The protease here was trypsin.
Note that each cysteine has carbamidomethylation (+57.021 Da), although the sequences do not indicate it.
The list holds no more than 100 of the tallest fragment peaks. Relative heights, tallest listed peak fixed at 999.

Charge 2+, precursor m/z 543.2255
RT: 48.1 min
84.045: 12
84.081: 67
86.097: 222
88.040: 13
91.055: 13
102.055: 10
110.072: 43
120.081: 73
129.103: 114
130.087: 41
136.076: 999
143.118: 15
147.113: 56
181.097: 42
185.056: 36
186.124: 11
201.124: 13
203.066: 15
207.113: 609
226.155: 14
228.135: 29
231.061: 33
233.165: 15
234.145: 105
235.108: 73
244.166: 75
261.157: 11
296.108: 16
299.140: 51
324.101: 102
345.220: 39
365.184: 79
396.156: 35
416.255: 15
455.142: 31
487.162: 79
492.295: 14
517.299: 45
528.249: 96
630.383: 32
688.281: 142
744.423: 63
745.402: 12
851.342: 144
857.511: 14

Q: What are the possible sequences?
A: AYYCYMSK
Chance of being right: 99%

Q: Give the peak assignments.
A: imm(K-NH3) (84.081), y1-H2O (129.103), y1-NH3 (130.087), imm(Y) (136.076), y1 (147.113), a2 (207.113), y2 (234.145), b2 (235.108), int(YC-CO) (296.108), int(YC) (324.101), y3 (365.184), int(CYM) (455.142), int(YYC) (487.162), y4 (528.249), y5 (688.281), y6 (851.342)

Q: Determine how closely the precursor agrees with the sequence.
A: Theoretical m/z = 543.2252, thus error = +0.6 ppm.

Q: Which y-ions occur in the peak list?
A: y1, y2, y3, y4, y5 and y6.

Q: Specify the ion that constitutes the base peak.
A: It is imm(Y) at m/z 136.076: the immonium ion of tyrosine.

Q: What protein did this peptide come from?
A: Glutamate--tRNA ligase 1 (gltX1, P96551, Helicobacter pylori), residues 96 to 103.